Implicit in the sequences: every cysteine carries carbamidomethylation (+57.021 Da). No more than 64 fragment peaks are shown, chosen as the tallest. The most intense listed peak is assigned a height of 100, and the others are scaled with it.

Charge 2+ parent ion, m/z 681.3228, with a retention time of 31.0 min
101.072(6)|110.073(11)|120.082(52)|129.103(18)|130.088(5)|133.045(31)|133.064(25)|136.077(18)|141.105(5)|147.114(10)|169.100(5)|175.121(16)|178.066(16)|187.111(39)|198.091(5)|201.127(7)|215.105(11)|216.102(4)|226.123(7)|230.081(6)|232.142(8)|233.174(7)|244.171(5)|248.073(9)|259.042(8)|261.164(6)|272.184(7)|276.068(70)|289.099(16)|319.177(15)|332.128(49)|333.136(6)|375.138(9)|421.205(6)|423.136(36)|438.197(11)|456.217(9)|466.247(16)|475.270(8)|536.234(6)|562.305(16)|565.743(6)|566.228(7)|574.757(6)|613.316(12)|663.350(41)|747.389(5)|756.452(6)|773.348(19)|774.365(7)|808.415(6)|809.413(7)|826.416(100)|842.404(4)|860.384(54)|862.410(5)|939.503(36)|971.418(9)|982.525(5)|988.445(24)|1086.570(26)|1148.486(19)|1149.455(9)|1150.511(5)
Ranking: {"DCFIYTSSVNR": 0.99}
Modifications: only the fixed ones | Molecular formula: C58H88N16O20S | Precursor mass error: +16.8 ppm | Specificity: one end was not made by the enzyme | Order not shown by the fragments: D1-C2, S8-N10
Interpreted peaks:
120.082	F immonium
133.045	C(cam) immonium
136.077	Y immonium
169.100	internal SV-H2O
175.121	y1
187.111	internal SV
248.073	a2
261.164	internal FI
276.068	b2
423.136	b3
475.270	y4
562.305	y5
663.350	y6
826.416	y7
939.503	y8
1086.570	y9

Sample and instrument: Taxonomy: Homo sapiens. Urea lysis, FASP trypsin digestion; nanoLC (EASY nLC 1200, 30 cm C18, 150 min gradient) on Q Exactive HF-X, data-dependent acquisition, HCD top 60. Experimental condition: strain: HK-2; material: cells; treatment: sodium oxalate. Protein digestion was performed with trypsin. Peptides were fragmented with HCD.